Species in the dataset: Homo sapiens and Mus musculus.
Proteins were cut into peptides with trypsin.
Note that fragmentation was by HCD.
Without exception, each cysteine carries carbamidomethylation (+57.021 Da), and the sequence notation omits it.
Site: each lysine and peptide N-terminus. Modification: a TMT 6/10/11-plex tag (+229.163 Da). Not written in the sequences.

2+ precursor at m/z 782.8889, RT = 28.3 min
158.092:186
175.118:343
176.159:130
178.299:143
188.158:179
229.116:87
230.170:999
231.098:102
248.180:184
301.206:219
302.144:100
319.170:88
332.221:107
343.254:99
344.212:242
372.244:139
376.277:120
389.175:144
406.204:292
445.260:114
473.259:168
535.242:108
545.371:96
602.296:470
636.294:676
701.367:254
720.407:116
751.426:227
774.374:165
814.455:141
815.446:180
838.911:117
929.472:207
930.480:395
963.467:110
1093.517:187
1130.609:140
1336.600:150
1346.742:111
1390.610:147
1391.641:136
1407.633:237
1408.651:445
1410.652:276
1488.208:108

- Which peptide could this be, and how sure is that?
  NEEVLDTESSGR (very high)

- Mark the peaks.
  cleaved tag = 230.170 | y6 = 636.294 | b3 = 602.296 | y1 = 175.118 | y4 = 406.204 | b4 = 701.367 | b1 = 344.212 | b6 = 929.472 | y1-NH3 = 158.092 | b2 = 473.259 | parent-NH3²⁺ = 774.374 | y4-NH3 = 389.175 | b5 = 814.455 | a2 = 445.260 | y9 = 963.467 | y5 = 535.242 | internal-TE = 231.098 | y3-NH3 = 302.144 | y3 = 319.170 | internal-EV = 229.116

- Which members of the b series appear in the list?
  b1, b2, b3, b4, b5 and b6.

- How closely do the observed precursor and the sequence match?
  Calc. m/z 782.8862, error +3.4 ppm.

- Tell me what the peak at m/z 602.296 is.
  For m/z 602.296, the assignment is b3: the first 3 residues (NEE), charge 1+.

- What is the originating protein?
  Neogenin (Neo1, P97798, Mus musculus), residues 296 to 307.